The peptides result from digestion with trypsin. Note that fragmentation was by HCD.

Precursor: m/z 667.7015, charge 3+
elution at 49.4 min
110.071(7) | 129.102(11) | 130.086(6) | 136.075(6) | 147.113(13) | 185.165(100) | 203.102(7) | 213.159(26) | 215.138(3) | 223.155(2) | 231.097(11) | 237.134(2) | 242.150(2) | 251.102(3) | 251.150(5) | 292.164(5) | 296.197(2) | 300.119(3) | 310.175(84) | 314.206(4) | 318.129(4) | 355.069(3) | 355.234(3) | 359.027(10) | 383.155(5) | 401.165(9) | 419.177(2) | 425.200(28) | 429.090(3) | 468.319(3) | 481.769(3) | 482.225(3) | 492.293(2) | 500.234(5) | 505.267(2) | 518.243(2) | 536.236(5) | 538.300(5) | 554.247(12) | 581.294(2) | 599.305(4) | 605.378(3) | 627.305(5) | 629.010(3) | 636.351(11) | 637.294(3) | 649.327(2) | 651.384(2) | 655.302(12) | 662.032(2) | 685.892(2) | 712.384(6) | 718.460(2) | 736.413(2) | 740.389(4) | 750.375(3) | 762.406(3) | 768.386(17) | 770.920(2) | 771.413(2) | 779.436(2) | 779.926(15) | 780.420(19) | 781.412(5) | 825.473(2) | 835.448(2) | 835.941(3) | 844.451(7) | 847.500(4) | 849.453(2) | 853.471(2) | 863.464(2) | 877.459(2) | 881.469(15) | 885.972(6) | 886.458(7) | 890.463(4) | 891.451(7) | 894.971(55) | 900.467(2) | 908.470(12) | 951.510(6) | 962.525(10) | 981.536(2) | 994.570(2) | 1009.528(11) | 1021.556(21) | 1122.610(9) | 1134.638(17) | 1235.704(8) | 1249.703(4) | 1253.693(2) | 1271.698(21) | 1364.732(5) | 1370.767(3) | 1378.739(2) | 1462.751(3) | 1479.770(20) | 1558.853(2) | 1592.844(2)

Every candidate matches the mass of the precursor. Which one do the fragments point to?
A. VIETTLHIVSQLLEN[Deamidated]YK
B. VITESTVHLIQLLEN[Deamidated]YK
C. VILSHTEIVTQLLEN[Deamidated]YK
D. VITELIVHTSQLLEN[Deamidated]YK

B, namely VITESTVHLIQLLEN[Deamidated]YK. Matched b and y ions stand at 11 for A, 20 for B, 12 for C and 13 for D.

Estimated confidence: 99%
Peaks accounted for:
- 185.17: a2
- 310.18: y2
- 894.97: y15 2+
- 425.20: y3
- 213.16: b2
- 1021.56: y8
- 1271.70: y10
- 780.42: y6
- 1134.64: y9
- 779.93: y13 2+
- 147.11: y1
- 554.25: y4
- 908.47: y7
- 129.10: y1-H2O
- 636.35: y10 2+
- 231.10: internal TE
- 962.53: b9-H2O
- 110.07: imm. H
- 886.46: y15-NH3 2+
- 203.10: internal TE-CO
- 844.45: y14 2+
- 891.45: y7-NH3
- 951.51: y16 2+
- 130.09: y1-NH3
- 712.38: b7-H2O
- 136.08: imm. Y
- 885.97: y15-H2O 2+
- 292.16: y2-H2O
- 536.24: y4-H2O
- 251.15: internal HL
- 890.46: y7-H2O
- 318.13: internal TES
- 314.21: b3
- 215.14: internal IT
- 762.41: y6-H2O
- 300.12: internal TES-H2O
- 355.23: internal LIQ
- 468.32: internal LIQL
- 1370.77: y11
- 835.94: y14-NH3 2+
- 481.77: b9-H2O 2+
- 237.13: internal VH
- 736.41: y12 2+
- 771.41: y13-NH3 2+
- 685.89: y11 2+
- 242.15: internal IQ
- 835.45: y14-H2O 2+
- 849.45: b8-H2O
- 419.18: internal TEST
- 492.29: internal HLIQ
- 223.16: internal HL-CO
- 296.20: b3-H2O
- 770.92: y13-H2O 2+
- 1253.69: y10-H2O
- 1558.85: y13